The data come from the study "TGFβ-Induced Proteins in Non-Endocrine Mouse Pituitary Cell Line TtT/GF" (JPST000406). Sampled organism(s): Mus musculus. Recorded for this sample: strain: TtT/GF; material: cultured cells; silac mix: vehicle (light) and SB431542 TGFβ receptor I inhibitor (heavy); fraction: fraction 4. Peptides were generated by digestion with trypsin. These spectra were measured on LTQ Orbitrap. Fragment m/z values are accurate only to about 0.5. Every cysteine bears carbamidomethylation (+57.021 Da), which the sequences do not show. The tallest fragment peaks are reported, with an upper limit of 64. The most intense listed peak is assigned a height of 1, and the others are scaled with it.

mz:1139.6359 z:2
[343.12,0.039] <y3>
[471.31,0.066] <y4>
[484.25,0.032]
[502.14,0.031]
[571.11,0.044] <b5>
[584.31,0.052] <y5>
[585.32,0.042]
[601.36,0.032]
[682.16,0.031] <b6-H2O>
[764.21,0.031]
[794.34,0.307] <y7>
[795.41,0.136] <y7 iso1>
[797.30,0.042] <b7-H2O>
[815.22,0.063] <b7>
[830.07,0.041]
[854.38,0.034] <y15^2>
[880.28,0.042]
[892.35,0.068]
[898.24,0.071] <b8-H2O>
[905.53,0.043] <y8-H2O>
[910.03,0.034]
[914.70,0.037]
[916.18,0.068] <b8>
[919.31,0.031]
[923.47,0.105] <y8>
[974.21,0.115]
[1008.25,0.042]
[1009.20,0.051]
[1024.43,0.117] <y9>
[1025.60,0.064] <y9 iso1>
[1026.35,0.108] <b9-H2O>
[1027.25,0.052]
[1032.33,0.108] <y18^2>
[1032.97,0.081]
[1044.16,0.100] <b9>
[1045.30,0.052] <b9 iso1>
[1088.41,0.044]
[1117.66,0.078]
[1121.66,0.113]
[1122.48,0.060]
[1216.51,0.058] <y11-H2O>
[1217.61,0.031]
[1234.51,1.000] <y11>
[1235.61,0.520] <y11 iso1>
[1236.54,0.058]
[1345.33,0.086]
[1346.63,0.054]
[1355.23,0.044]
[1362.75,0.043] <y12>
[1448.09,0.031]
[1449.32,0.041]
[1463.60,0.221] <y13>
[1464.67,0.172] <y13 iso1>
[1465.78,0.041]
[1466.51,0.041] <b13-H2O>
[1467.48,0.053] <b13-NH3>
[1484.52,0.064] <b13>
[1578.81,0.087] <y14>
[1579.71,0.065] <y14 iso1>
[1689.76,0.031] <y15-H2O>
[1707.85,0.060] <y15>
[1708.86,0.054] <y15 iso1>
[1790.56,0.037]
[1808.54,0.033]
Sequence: TIVQEEDTQPLTEPIIKPVK (prob. 99%)
Formula: C102H172N24O34
Theoretical neutral mass: 2277.2468 Da
Bond coverage: 12 of 19
Protein match: 116 kDa U5 small nuclear ribonucleoprotein component (Eftud2, O08810)
Observed mass: 2277.257 Da
Cleavage: one end was not made by the enzyme
Residues the ladder does not order: T1-I2, V3-E5, P10-L11, P14-I15, P18-K20